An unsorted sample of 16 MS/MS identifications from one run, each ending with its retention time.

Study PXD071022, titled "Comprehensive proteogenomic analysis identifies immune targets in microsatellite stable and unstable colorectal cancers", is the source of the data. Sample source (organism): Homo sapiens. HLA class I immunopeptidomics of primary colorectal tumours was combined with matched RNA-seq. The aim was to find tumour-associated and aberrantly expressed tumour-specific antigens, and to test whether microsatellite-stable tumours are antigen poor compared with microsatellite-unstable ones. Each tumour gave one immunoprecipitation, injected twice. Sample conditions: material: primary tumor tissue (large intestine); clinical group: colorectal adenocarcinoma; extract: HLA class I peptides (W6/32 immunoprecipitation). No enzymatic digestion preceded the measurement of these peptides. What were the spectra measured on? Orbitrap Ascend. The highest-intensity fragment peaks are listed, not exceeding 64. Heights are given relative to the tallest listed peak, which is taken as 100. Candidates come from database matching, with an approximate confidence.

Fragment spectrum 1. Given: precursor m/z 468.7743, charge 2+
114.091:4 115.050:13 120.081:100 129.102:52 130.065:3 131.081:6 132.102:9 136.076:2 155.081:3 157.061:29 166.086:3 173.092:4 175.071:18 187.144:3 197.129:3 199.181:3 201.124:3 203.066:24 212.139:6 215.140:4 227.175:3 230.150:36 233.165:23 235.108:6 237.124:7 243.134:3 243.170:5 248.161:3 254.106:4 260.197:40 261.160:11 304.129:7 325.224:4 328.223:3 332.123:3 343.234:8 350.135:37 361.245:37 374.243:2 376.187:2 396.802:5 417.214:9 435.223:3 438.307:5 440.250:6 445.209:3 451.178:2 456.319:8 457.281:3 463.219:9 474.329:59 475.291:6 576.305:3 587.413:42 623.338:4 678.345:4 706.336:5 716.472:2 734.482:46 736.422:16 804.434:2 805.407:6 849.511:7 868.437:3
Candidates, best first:
#1 SDFLLTKL [very high, 99%]
Assignments:
- 132.102: y1
- 260.197: y2
- 361.245: y3
- 474.329: y4
- 587.413: y5
- 734.482: y6
- 849.511: y7
- 203.066: b2
- 350.135: b3
- 463.219: b4
- 576.305: b5
- 114.091: y1-H2O
- 243.170: y2-NH3
- 343.234: y3-H2O
- 456.319: y4-H2O
- 716.472: y6-H2O
- 332.123: b3-H2O
- 445.209: b4-H2O
- 175.071: a2
- 435.223: a4
- 187.144: int LT-CO
- 197.129: int LT-H2O
- 199.181: int LL-CO
- 212.139: int TK-H2O
- 215.140: int LT
- 227.175: int LL
- 230.150: int TK
- 233.165: int FL-CO
- 261.160: int FL
- 328.223: int LLT
- 374.243: int FLL
- 376.187: int DFL
- 475.291: int FLLT
- 120.081: immonium F
Elution time: 95.5 minutes

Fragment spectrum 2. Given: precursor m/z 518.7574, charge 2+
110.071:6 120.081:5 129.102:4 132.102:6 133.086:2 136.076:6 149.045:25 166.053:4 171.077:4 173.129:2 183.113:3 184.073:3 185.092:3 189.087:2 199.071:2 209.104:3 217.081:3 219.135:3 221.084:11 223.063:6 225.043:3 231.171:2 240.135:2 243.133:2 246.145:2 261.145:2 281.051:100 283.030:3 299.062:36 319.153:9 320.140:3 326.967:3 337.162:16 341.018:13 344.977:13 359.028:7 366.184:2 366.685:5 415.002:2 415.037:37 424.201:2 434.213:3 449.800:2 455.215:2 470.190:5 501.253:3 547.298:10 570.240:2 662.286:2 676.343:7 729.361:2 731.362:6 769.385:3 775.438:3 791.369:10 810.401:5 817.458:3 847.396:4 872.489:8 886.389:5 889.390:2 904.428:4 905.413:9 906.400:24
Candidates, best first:
#1 HAQPLEDNL [very high, 99%]
Assignments:
- 132.102: y1
- 246.145: y2
- 209.104: b2
- 337.162: b3
- 434.213: b4
- 547.298: b5
- 676.343: b6
- 791.369: b7
- 905.413: b8
- 810.401: y7-H2O
- 319.153: b3-H2O
- 110.071: immonium H
Elution time: 47.9 minutes

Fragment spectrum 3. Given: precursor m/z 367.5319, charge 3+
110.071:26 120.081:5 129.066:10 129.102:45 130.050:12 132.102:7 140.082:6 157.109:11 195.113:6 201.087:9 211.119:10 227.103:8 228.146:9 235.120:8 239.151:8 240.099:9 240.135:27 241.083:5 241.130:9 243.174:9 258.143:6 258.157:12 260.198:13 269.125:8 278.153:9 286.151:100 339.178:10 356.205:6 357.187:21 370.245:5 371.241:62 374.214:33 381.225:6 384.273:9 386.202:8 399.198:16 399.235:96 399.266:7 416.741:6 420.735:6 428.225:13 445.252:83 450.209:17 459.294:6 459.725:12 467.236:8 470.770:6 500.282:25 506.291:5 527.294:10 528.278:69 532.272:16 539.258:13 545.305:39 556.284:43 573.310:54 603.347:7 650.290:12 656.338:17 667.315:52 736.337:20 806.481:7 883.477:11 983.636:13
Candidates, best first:
#1 RELEQARQA [very high, 99%]
Assignments:
- 374.214: y3
- 445.252: y4
- 573.310: y5
- 286.151: b2
- 399.235: b3
- 528.278: b4
- 656.338: b5
- 883.477: b7
- 201.087: y2-NH3
- 356.205: y3-H2O
- 357.187: y3-NH3
- 428.225: y4-NH3
- 556.284: y5-NH3
- 269.125: b2-NH3
- 381.225: b3-H2O
- 258.157: a2
- 371.241: a3
- 500.282: a4
- 228.146: int AR
Elution time: 14.7 minutes

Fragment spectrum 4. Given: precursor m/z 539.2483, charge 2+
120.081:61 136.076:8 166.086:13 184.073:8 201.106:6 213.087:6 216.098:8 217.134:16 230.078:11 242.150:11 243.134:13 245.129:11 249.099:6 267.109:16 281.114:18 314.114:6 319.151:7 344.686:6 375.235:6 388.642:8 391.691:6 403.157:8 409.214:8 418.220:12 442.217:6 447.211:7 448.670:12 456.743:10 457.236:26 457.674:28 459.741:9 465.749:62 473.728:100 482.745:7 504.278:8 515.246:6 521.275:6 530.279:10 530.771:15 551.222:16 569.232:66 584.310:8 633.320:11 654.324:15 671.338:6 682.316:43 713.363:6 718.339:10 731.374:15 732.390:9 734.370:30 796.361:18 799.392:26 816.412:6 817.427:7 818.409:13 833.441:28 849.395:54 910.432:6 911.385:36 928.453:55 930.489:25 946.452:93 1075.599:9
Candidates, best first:
#1 MPDTEESRL [very high, 99%]
Assignments:
- 375.235: y3
- 504.278: y4
- 633.320: y5
- 734.370: y6
- 849.395: y7
- 946.452: y8
- 473.728: y8++
- 201.106: a2
Probably co-isolated: HETSNINDF, 2+, precursor 538.74. Ions: y1 166.086, b2 267.109, y2 281.114, b5 569.232, b6 682.316, b7 796.361, b8 911.385
Elution time: 42.4 minutes

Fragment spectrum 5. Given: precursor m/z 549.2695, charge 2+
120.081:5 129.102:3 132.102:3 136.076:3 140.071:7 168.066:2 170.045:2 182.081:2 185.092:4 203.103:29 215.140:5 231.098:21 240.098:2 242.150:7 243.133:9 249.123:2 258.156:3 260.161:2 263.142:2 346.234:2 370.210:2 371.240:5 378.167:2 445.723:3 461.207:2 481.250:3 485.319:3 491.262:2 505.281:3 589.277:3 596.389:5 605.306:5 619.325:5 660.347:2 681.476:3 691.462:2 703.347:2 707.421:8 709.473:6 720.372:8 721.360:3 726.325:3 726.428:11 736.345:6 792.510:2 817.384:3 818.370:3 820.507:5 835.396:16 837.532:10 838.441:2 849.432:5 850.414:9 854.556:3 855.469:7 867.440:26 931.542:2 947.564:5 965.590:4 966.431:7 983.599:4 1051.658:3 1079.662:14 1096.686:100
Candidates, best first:
#1 TEFTNKNML [very high, 99%]
Assignments:
- 132.102: y1
- 263.142: y2
- 505.281: y4
- 619.325: y5
- 720.372: y6
- 867.440: y7
- 231.098: b2
- 378.167: b3
- 721.360: b6
- 835.396: b7
- 966.431: b8
- 849.432: y7-H2O
- 850.414: y7-NH3
- 461.207: b4-H2O
- 703.347: b6-H2O
- 817.384: b7-H2O
- 818.370: b7-NH3
- 203.103: a2
- 491.262: int FTNK
- 120.081: immonium F
Probably co-isolated: TRIPKIQQL, 2+, precursor 548.85. Ions: b2 258.156, y2 260.161, b3 371.240, b5 596.389, b6 709.473, b7 837.532, b8 965.590
Elution time: 56.7 minutes

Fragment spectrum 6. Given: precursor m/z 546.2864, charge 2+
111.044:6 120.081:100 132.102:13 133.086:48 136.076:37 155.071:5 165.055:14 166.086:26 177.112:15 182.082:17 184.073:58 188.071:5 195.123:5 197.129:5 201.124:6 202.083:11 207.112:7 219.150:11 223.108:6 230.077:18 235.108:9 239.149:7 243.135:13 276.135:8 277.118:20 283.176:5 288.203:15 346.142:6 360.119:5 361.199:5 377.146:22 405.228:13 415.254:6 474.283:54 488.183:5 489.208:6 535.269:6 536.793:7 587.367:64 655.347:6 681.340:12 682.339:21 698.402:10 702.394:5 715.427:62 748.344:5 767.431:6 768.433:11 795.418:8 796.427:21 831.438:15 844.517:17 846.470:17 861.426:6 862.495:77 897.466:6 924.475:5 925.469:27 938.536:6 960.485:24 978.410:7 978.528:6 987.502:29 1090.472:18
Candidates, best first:
#1 NDFQIWRL [very high, 99%]
Assignments:
- 132.102: y1
- 288.203: y2
- 474.283: y3
- 587.367: y4
- 715.427: y5
- 862.495: y6
- 230.077: b2
- 377.146: b3
- 698.402: y5-NH3
- 360.119: b3-NH3
- 488.183: b4-NH3
- 202.083: a2
- 276.135: int FQ
- 120.081: immonium F
Elution time: 108.3 minutes

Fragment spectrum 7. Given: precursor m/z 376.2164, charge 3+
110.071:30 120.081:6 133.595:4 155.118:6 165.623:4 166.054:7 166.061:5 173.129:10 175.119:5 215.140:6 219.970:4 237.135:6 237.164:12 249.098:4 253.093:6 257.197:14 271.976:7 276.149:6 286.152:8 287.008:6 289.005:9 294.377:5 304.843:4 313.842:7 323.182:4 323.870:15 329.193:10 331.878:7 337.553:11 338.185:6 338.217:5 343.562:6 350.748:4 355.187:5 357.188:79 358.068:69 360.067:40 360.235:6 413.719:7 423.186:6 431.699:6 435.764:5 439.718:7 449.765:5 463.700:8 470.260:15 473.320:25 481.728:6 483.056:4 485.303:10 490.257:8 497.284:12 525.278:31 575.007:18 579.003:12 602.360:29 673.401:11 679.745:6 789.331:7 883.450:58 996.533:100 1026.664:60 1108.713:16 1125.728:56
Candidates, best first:
#1 REAPAEGKRL [very high, 99%]
Assignments:
- 473.320: y4
- 237.164: y4++
- 602.360: y5
- 673.401: y6
- 286.152: b2
- 357.188: b3
- 525.278: b5
- 329.193: a3
- 497.284: a5
Elution time: 15.5 minutes

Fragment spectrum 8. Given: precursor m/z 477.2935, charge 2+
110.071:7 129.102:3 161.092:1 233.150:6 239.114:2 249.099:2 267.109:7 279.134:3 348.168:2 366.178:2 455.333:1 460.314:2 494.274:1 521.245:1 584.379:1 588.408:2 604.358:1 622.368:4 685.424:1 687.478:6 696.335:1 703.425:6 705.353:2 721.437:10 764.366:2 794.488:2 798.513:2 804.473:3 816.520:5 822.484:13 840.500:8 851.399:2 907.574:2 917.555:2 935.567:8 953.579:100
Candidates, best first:
#1 HEVKKVTL [very high, 99%]
Assignments:
- 233.150: y2
- 460.314: y4
- 588.408: y5
- 687.478: y6
- 816.520: y7
- 267.109: b2
- 366.178: b3
- 494.274: b4
- 622.368: b5
- 721.437: b6
- 822.484: b7
- 798.513: y7-H2O
- 249.099: b2-H2O
- 348.168: b3-H2O
- 604.358: b5-H2O
- 703.425: b6-H2O
- 804.473: b7-H2O
- 239.114: a2
- 794.488: a7
- 953.579: p
- 455.333: int VKKV
- 110.071: immonium H
Elution time: 22.6 minutes

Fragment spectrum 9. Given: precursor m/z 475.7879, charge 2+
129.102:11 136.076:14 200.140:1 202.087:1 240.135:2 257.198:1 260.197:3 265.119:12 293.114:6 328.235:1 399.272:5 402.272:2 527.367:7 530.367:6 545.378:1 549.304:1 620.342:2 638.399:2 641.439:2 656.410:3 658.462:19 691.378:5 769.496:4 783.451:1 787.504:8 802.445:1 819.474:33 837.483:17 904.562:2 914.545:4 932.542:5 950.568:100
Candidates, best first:
#1 YEKKAAKL [very high, 99%]
Assignments:
- 260.197: y2
- 402.272: y4
- 530.367: y5
- 658.462: y6
- 787.504: y7
- 293.114: b2
- 549.304: b4
- 620.342: b5
- 691.378: b6
- 819.474: b7
- 641.439: y6-NH3
- 769.496: y7-H2O
- 802.445: b7-NH3
- 265.119: a2
- 950.568: p
- 200.140: int KA
- 257.198: int KK
- 328.235: int KKA
- 399.272: int KKAA
- 136.076: immonium Y
Elution time: 12.3 minutes

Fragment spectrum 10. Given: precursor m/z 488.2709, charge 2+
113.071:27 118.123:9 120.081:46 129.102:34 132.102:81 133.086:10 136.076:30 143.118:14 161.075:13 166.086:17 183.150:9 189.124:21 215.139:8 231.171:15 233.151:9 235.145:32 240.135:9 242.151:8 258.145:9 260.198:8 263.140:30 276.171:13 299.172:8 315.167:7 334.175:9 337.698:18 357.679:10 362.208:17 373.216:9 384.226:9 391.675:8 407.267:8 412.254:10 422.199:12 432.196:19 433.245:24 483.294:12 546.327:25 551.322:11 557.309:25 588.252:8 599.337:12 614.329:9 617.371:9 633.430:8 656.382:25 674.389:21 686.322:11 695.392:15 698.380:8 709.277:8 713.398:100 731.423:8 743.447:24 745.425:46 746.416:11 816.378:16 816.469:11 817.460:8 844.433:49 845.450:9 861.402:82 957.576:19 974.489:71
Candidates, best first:
#1 KEWLVGML [high, 95%]
Assignments:
- 132.102: y1
- 263.140: y2
- 258.145: b2
- 557.309: b4
- 656.382: b5
- 713.398: b6
- 844.433: b7
- 240.135: b2-H2O
- 695.392: b6-H2O
Probably co-isolated: VYVAIQAVL, 2+, precursor 488.30. Ions: y2 231.171, b3 362.208, b4 433.245, b5 546.327, b6 674.389, b7 745.425
Elution time: 106.8 minutes

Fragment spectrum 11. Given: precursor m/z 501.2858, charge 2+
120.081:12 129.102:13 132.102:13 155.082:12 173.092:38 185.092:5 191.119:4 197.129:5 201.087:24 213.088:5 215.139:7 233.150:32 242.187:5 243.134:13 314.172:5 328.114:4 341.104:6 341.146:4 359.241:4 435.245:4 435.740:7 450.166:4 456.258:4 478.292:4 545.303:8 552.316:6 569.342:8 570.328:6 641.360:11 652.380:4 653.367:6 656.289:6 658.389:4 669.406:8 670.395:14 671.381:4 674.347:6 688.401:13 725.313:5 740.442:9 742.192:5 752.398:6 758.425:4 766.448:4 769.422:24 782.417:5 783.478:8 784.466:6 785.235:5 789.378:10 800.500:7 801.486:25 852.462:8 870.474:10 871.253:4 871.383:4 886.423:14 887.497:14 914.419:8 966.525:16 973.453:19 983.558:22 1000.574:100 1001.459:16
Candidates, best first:
#1 AELKQAQTL [very high, 99%]
Assignments:
- 132.102: y1
- 233.150: y2
- 688.401: y6
- 801.486: y7
- 201.087: b2
- 314.172: b3
- 570.328: b5
- 641.360: b6
- 769.422: b7
- 870.474: b8
- 435.740: b8++
- 215.139: y2-H2O
- 670.395: y6-H2O
- 671.381: y6-NH3
- 783.478: y7-H2O
- 784.466: y7-NH3
- 552.316: b5-H2O
- 752.398: b7-NH3
- 852.462: b8-H2O
- 173.092: a2
- 456.258: int KQAQ
Probably co-isolated: DPDEGEARL, 2+, precursor 501.23. Ions: b2 213.088, b3 328.114, y3 359.241, y5 545.303, y6 674.347, y7 789.378, y8 886.423
Elution time: 36.9 minutes

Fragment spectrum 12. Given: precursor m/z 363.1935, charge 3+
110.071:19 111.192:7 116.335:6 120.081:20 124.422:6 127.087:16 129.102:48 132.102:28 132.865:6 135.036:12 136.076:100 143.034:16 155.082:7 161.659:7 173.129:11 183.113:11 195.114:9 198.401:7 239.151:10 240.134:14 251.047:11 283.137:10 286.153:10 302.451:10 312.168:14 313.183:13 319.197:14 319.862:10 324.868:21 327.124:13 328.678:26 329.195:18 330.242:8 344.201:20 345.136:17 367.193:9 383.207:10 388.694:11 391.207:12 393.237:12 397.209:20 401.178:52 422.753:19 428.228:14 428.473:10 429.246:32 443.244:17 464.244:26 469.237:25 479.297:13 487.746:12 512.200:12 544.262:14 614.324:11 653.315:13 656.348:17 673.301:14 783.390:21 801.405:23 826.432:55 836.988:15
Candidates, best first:
#1 REDVRHYL [high, 95%]
Assignments:
- 132.102: y1
- 344.201: y5++
- 286.153: b2
- 401.178: b3
- 656.348: b5
- 328.678: b5++
- 397.209: b6++
- 388.694: b6-NH3++
- 393.237: int VRH
- 110.071: immonium H
- 136.076: immonium Y
Elution time: 42.1 minutes

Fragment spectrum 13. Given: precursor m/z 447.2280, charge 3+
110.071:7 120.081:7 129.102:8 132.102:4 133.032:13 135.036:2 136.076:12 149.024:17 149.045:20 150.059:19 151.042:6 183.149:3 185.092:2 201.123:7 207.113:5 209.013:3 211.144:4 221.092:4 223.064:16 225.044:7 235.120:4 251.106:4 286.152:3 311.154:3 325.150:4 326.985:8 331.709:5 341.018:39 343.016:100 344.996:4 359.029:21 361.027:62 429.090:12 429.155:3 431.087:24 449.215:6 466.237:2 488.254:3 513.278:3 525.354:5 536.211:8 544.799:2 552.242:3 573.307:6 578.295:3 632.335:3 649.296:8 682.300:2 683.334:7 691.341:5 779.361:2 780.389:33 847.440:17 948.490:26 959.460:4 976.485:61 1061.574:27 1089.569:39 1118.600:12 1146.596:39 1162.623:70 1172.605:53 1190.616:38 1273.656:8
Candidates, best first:
#1 REYLERELTM [very high, 99%]
Assignments:
- 150.059: y1
- 251.106: y2
- 286.152: b2
- 449.215: b3
- 691.341: b5
- 847.440: b6
- 976.485: b7
- 1089.569: b8
- 1190.616: b9
- 959.460: b7-NH3
- 1172.605: b9-H2O
- 948.490: a7
- 1061.574: a8
- 1162.623: a9
- 136.076: immonium Y
Elution time: 63.9 minutes

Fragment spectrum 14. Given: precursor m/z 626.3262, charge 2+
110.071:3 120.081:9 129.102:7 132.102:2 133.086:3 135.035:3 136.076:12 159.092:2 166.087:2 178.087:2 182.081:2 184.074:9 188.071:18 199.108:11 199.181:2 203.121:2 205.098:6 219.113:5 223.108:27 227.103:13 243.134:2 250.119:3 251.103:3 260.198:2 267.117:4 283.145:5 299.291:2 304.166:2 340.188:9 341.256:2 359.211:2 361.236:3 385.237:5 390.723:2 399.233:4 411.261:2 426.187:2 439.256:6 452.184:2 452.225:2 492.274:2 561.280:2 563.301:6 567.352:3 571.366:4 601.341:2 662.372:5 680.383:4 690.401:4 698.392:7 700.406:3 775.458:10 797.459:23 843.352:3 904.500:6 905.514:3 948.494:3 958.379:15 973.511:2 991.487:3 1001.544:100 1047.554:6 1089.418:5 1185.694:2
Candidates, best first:
#1 SYPELVKMVW [very high, 99%]
Assignments:
- 205.098: y1
- 304.166: y2
- 563.301: y4
- 662.372: y5
- 775.458: y6
- 904.500: y7
- 1001.544: y8
- 251.103: b2
- 948.494: b8
- 1047.554: b9
- 492.274: y8-H2O++
- 223.108: a2
- 199.108: int PE-CO
- 227.103: int PE
- 243.134: int EL
- 340.188: int PEL
- 341.256: int LVK
- 359.211: int VKM
- 439.256: int PELV
- 567.352: int PELVK
- 698.392: int PELVKM
- 136.076: immonium Y
- 159.092: immonium W
Elution time: 112.6 minutes

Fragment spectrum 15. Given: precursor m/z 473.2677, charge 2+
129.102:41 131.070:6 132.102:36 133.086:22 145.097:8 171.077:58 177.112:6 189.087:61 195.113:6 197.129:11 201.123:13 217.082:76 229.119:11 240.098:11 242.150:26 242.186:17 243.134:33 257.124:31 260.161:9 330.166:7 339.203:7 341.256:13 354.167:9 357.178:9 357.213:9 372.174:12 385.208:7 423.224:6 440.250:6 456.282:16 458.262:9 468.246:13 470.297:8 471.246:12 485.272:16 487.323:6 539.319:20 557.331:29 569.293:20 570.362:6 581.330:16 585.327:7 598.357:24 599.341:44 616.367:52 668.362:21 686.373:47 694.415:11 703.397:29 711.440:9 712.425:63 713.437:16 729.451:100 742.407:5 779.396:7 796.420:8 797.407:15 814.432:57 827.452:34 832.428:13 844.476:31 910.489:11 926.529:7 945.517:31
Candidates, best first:
#1 TDIKVEQL [very high, 99%]
Assignments:
- 132.102: y1
- 260.161: y2
- 616.367: y5
- 729.451: y6
- 844.476: y7
- 217.082: b2
- 330.166: b3
- 458.262: b4
- 557.331: b5
- 686.373: b6
- 814.432: b7
- 242.150: y2-H2O
- 243.134: y2-NH3
- 372.174: y3-NH3
- 471.246: y4-NH3
- 598.357: y5-H2O
- 599.341: y5-NH3
- 711.440: y6-H2O
- 712.425: y6-NH3
- 827.452: y7-NH3
- 440.250: b4-H2O
- 539.319: b5-H2O
- 668.362: b6-H2O
- 796.420: b7-H2O
- 797.407: b7-NH3
- 189.087: a2
- 201.123: int DI-CO
- 229.119: int DI
- 242.186: int IK
- 341.256: int IKV
- 357.178: int VEQ
- 357.213: int DIK
- 456.282: int DIKV
- 470.297: int IKVE
- 485.272: int KVEQ
Elution time: 56.0 minutes

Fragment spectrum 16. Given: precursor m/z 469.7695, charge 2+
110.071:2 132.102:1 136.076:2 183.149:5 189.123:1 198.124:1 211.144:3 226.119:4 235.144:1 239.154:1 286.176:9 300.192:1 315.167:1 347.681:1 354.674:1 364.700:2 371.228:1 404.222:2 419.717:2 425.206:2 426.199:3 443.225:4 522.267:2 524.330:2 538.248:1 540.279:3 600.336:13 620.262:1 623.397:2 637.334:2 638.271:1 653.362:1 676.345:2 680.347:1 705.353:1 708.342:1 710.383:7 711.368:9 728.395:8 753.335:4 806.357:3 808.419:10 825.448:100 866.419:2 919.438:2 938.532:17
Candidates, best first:
#1 LPQGKEPGL [very high, 99%]
Assignments:
- 132.102: y1
- 189.123: y2
- 286.176: y3
- 600.336: y6
- 728.395: y7
- 364.700: y7++
- 825.448: y8
- 211.144: b2
- 653.362: b6
- 404.222: b8++
- 710.383: y7-H2O
- 711.368: y7-NH3
- 808.419: y8-NH3
- 183.149: a2
- 938.532: p
- 198.124: int PQ-CO
- 226.119: int PQ
- 315.167: int GKE
- 443.225: int QGKE
- 540.279: int PQGKE
- 637.334: int PQGKEP
Elution time: 42.6 minutes